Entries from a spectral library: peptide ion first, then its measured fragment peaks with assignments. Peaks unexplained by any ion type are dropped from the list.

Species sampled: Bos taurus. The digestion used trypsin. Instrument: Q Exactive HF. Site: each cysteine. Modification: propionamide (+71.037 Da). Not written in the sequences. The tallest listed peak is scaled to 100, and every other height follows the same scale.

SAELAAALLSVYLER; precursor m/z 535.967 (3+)
peak 766.4118 / 100 <y6>
peak 175.1192 / 78 <y1>
peak 580.3085 / 73 <y4>
peak 136.0753 / 58 <imm Y>
peak 131.0817 / 38 <a2>
peak 879.4961 / 38 <y7>
peak 159.0762 / 37 <b2>
peak 401.2058 / 35 <b4>
peak 543.2744 / 34 <b6>
peak 614.3035 / 32 <b7>
peak 679.3773 / 28 <y5>
peak 525.2646 / 27 <b6-H2O>
peak 288.1179 / 25 <b3>
peak 304.1639 / 20 <y2>
Assignment confidence: near certain

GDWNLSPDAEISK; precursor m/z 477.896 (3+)
peak 129.1022 / 100 <y1-H2O>
peak 759.3833 / 81 <y7>
peak 147.1130 / 80 <y1>
peak 159.0916 / 72 <imm W>
peak 413.1660 / 68 <internal PDAE>
peak 380.1988 / 63 <y7^2>
peak 145.0607 / 54 <a2>
peak 547.2999 / 51 <y5>
peak 102.0547 / 47 <imm E>
peak 662.3303 / 40 <y6>
peak 234.1440 / 36 <y2>
peak 586.2559 / 35 <b5>
Assignment confidence: near certain

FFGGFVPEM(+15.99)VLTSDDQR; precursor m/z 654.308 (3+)
peak 721.3082 / 100 <y6>
peak 303.1765 / 75 <y2>
peak 834.3962 / 65 <y7>
peak 374.1350 / 60 <internal PEM(+15.99)>
peak 267.1483 / 55 <a2>
peak 620.2632 / 37 <y5>
peak 933.4644 / 35 <y8>
peak 473.2038 / 30 <internal VPEM(+15.99)>
peak 227.1018 / 27 <internal PE>
peak 175.1187 / 26 <y1>
peak 262.1189 / 25 <internal FGG>
peak 1028.4392 / 18 <b9>
peak 409.1918 / 18 <b4>
peak 881.4047 / 16 <b8>
peak 556.2591 / 12 <b5>
Assignment confidence: near certain

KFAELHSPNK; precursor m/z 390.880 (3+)
peak 84.0813 / 100 <imm K-NH3>
peak 86.0969 / 95 <imm L/I>
peak 129.1025 / 55 <y1-H2O>
peak 110.0717 / 34 <imm H>
peak 261.1562 / 31 <y2>
peak 147.1128 / 22 <y1>
peak 120.0808 / 21 <imm F>
peak 130.0866 / 16 <y1-NH3>
peak 445.2401 / 13 <y4>
peak 521.7661 / 9 <y9^2>
peak 358.2070 / 7 <y3>
peak 385.2037 / 7 <p-NH3^3>
peak 448.2347 / 6 <y8^2>
peak 459.2244 / 6 <b4-NH3>
peak 84.0448 / 5 <imm E-H2O>
peak 291.6519 / 5 <y5^2>
peak 348.1541 / 5 <internal FAE>
peak 824.4202 / 4 <y7>
peak 582.2970 / 4 <y5>
peak 512.7632 / 4 <b9^2>
peak 341.1860 / 4 <y3-NH3>
peak 130.0753 / 4 <b2-NH3^2>
peak 348.1984 / 4 <y6^2>
peak 589.3284 / 3 <b5>
peak 572.3075 / 3 <b5-NH3>
peak 87.0559 / 3 <imm N>
peak 244.1296 / 3 <y2-NH3>
peak 439.2317 / 3 <y8-H2O^2>
peak 101.1077 / 3 <a1>
peak 895.4476 / 3 <y8>
peak 412.7155 / 3 <y7^2>
peak 427.2315 / 2 <y4-H2O>
peak 363.6962 / 2 <b6^2>
Assignment confidence: near certain